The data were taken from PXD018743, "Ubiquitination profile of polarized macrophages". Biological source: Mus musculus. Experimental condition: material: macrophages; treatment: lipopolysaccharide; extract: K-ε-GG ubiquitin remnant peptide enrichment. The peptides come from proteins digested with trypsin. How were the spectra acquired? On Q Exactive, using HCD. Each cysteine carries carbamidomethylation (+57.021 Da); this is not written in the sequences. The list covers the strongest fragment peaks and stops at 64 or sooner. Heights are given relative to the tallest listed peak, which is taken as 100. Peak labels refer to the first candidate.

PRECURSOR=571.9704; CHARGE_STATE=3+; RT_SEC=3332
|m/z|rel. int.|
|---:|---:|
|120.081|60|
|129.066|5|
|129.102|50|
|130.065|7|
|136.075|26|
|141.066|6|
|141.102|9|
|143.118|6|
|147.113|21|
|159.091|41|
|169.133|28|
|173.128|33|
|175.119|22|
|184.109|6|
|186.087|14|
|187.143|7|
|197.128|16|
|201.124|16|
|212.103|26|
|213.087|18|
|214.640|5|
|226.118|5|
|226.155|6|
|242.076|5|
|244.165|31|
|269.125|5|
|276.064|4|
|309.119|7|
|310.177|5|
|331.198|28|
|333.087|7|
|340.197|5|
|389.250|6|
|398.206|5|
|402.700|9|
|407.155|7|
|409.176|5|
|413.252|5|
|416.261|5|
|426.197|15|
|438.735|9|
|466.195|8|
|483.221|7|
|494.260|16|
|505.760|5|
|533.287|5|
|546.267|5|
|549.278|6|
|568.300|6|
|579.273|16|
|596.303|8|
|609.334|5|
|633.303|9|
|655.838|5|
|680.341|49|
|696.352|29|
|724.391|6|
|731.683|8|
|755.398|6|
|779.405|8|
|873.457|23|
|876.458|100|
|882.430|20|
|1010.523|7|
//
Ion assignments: 147.113 -> y1 | 244.165 -> y2 | 331.198 -> y3 | 494.260 -> y4 | 680.341 -> y5 | 779.405 -> y6 | 876.458 -> y7 | 438.735 -> y7^2 | 212.103 -> b2 | 426.197 -> b4 | 483.221 -> b5 | 596.303 -> b6 | 129.102 -> y1-H2O | 226.155 -> y2-H2O | 309.119 -> b3-H2O | 409.176 -> b4-NH3 | 466.195 -> b5-NH3 | 579.273 -> b6-NH3 | 184.109 -> a2 | 398.206 -> a4 | 169.133 -> int. PV-CO | 197.128 -> int. PV | 213.087 -> int. PD | 340.197 -> int. K(gg)P | 413.252 -> int. GLK(gg) | 546.267 -> int. PVWY | 633.303 -> int. PVWYS | 136.075 -> imm(Y) | 159.091 -> imm(W)
Shortlist:
1. NPDVGLK(gg)PVWYSPK 0.99
Mods: a diglycine remnant of ubiquitin on K7 | Precursor mass error: +0.4 ppm | Intensity explained: 60% | Backbone bonds with an ion: 11 of 13 | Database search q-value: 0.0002 | Species: Mus musculus | Neutral mass: 1712.889 Da